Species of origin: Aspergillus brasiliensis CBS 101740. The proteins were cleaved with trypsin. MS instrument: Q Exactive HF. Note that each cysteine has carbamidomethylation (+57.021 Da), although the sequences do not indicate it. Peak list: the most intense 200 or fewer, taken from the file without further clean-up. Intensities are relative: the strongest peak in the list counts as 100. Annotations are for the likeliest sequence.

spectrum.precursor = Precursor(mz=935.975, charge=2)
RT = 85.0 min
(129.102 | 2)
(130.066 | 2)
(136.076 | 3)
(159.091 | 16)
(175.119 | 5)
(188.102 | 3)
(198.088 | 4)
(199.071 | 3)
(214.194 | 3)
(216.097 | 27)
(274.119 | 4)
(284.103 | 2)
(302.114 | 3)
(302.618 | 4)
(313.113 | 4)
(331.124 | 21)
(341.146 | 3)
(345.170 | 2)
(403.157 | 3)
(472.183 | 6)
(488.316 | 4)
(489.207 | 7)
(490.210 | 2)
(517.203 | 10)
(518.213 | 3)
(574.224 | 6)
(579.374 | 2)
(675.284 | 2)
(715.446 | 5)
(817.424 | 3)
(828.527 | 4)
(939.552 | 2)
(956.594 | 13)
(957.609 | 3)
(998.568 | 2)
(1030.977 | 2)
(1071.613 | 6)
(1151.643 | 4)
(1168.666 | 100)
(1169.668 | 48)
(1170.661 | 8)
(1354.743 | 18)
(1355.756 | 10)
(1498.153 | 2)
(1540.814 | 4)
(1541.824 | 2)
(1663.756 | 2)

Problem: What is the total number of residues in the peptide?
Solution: It contains 15 residues.

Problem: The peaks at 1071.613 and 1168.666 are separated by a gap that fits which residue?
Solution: The separation is 97.053, consistent with proline (P) at residue mass 97.053.

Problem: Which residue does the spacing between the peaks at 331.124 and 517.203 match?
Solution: Between the peaks lies a gap of 186.079, matching tryptophan (W), for which the residue mass is 186.079.

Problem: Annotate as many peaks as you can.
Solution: y1 +R = 175.119, y4 +SIL = 488.316, y6 +NL = 715.446, y7 +L = 828.527, y8 +Q = 956.594, y9 +D = 1071.613, y10 +P = 1168.666, y11 +W = 1354.743, y12 +W = 1540.814, b2 +NT = 216.097, b3 +D = 331.124, b4 +W = 517.203, y8-NH3 = 939.552, y10-NH3 = 1151.643, b2-H2O = 198.088, b2-NH3 = 199.071, b3-H2O = 313.113, a2 = 188.102, a4 = 489.207, internal-DW-CO = 274.119, internal-DW = 302.114, internal-PDQ = 341.146, internal-TDW = 403.157, imm. W = 159.091, a4 M+1 = 490.210, y10 M+1 = 1169.668, y11 M+1 = 1355.756, y12 M+1 = 1541.824

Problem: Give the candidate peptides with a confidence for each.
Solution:
- NTDWWPDQLNLSILR - near certain, 99%

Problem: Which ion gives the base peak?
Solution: The m/z 1168.666 peak is y10, meaning the last 10 residues (PDQLNLSILR), charge 1+.

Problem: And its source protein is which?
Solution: Catalase-peroxidase (katG, A0A1L9UU10), residues 24 to 38.

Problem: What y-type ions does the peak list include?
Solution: y1, y4, y6, y7, y8, y9, y10, y11 and y12.

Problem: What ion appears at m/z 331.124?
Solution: The ion observed at m/z 331.124 is b3. It represents the first 3 residues (NTD), charge 1+.